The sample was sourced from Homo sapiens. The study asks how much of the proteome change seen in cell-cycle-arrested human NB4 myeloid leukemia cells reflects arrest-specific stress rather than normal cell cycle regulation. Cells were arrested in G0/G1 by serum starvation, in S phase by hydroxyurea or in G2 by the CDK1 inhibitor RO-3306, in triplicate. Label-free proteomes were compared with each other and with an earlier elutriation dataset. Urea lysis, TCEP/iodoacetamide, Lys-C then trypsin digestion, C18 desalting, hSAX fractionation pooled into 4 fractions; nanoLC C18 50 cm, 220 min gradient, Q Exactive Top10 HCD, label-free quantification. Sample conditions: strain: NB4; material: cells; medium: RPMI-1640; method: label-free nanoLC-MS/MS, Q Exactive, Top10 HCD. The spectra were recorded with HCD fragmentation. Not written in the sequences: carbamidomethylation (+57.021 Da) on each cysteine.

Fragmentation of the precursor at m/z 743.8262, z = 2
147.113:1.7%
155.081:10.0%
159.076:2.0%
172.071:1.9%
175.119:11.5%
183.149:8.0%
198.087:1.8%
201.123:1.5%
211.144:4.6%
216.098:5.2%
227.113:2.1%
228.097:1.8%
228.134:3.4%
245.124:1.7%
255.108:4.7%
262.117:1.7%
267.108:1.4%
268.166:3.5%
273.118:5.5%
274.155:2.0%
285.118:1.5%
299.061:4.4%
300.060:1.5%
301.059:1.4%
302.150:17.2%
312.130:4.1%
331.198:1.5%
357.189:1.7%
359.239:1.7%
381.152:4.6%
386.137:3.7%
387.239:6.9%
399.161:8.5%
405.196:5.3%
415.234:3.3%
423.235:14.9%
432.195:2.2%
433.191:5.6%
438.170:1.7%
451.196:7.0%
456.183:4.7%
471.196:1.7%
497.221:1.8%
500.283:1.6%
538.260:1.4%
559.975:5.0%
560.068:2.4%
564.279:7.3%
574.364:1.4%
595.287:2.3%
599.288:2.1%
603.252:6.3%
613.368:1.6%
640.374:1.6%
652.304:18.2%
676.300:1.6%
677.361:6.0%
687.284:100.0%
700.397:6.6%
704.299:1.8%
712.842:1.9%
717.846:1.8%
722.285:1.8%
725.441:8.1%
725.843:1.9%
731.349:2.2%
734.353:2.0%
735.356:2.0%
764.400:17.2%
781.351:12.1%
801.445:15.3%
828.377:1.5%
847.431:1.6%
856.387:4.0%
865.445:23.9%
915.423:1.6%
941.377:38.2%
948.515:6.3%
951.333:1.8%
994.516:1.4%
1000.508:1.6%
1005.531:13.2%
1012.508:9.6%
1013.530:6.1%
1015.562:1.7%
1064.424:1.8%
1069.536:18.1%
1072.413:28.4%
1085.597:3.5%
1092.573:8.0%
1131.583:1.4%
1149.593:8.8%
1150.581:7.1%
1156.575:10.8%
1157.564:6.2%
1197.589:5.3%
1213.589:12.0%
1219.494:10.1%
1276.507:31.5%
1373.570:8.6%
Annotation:
ion	m/z
internal-PG	155.08
y1	175.12
a2	183.15
b2	211.14
b3	268.17
internal-PGF	302.15
a4	387.24
b4	415.23
y3	423.24
internal-PGFM	433.19
y8^2	471.20
y4	538.26
y5	595.29
y6	652.30
y12^2	687.28
y7	781.35
y8	941.38
b10	1064.42
y9	1072.41
y10	1219.49
y11	1276.51
y12	1373.57
Interpretation: IPGFMCQ[Deamidated]GGDFTR - secure, 99%
Calculated mass: 1485.6381 Da | Precursor mass error: -0.2 ppm